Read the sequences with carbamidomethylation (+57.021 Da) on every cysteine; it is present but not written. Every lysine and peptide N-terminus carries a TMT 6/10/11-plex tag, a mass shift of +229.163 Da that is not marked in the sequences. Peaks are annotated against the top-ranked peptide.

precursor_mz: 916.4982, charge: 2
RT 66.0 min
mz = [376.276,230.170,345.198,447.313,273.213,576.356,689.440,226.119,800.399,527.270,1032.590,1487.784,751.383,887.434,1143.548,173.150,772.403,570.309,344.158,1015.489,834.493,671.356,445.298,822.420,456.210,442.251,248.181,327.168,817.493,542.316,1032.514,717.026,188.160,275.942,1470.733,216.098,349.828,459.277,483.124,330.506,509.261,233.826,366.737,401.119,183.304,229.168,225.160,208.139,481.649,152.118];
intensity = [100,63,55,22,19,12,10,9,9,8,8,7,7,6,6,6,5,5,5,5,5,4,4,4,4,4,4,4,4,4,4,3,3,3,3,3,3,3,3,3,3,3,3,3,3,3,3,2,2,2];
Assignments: 376.276 [y1] | 230.170 [cleaved tag] | 345.198 [b1] | 447.313 [y2] | 576.356 [y3] | 689.440 [y4] | 226.119 [internal-PQ] | 800.399 [b5] | 1032.590 [y7] | 1487.784 [y11] | 887.434 [b6] | 1143.548 [b8] | 772.403 [a5] | 570.309 [b3] | 344.158 [internal-SQQ] | 1015.489 [b7] | 671.356 [b4] | 456.210 [internal-PQTE] | 442.251 [b2] | 327.168 [internal-PQT] | 817.493 [y5] | 542.316 [a3] | 216.098 [internal-SQ]
Peptide call: DPQTESQQLEAK
Est. probability: 0.99
PTMs: only the fixed ones
Formula: C72[13C]8H132N18[15N]2O28
Theoretical neutral mass: 1830.9729 Da
Error: +4.9 ppm
Explained intensity: 76%
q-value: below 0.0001
Organism: Mus musculus

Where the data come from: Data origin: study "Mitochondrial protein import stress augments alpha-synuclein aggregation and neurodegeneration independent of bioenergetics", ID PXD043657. Source species: Mus musculus. Experimental condition: material: spinal cord, Triton X-100 insoluble fraction; extract: 0.5% Triton X-100 insoluble fraction. Protease: trypsin. The spectra were recorded on Orbitrap Fusion Lumos.